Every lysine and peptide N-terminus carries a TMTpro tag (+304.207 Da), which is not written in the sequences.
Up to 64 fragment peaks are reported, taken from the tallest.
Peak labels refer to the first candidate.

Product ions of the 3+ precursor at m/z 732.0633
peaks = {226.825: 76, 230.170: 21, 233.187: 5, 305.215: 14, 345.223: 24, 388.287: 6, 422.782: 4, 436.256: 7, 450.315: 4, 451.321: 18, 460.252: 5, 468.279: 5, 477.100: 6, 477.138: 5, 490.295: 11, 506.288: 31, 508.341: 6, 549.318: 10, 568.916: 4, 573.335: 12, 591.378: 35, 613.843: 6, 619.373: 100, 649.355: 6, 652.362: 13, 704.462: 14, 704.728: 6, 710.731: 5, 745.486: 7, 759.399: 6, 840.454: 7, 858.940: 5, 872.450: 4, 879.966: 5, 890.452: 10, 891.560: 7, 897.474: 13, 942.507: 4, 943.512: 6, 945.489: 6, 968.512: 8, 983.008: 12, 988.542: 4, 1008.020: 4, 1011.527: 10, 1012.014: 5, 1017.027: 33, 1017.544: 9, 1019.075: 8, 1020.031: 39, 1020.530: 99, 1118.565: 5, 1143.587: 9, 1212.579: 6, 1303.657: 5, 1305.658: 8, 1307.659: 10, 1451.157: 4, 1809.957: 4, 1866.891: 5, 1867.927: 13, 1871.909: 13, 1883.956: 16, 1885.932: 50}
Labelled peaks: y1 +K 451.321, y4 +GNW[+31.9898] 840.454, y5 +G 897.474, y6 +A 968.512, y8 +DE 1212.579, y10++ +NK 879.966, b1 +M 436.256, b4++ +NKD 549.318, b5++ +E 613.843, b6++ +A 649.355, y2-NH3 652.362, intact tag 305.215
Suggested sequence: MNKDEAGGNW[+31.9898]K
Match confidence: 40%
Other candidates: another sequence or form (60%)
Observed mass: 2193.168 Da

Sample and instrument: Digestion was done with trypsin. Instrument = Orbitrap Fusion Lumos.